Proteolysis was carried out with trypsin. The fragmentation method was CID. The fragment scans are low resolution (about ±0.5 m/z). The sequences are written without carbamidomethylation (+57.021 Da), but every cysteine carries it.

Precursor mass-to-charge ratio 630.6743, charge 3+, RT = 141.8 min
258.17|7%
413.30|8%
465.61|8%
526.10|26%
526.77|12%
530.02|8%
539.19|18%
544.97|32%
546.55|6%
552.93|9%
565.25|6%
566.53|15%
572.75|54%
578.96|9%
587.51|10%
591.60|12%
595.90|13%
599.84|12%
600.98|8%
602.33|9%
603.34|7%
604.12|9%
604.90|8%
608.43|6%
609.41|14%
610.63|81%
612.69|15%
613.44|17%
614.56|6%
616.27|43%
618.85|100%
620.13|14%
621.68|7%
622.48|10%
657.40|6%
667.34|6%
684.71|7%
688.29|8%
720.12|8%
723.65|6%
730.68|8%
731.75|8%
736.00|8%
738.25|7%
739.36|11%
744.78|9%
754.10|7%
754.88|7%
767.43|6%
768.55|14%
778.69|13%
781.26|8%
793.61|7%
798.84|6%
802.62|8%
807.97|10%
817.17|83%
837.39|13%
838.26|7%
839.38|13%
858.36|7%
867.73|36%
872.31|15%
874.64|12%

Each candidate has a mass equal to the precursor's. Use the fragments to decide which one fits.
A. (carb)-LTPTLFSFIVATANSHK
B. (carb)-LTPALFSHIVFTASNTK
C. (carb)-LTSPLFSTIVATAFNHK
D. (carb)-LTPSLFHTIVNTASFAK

D, that is, (carb)-LTPSLFHTIVNTASFAK. Number of matched b and y ions: 7 for A, 8 for B, 6 for C and 11 for D.

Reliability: probable
Labelled peaks:
258.17	b2
544.97	y15+++
578.96	y16+++
720.12	b13++
738.25	y7
768.55	y14++
817.17	y15++
837.39	y8
838.26	y8 isotope
839.38	b7
867.73	y16++
872.31	b16++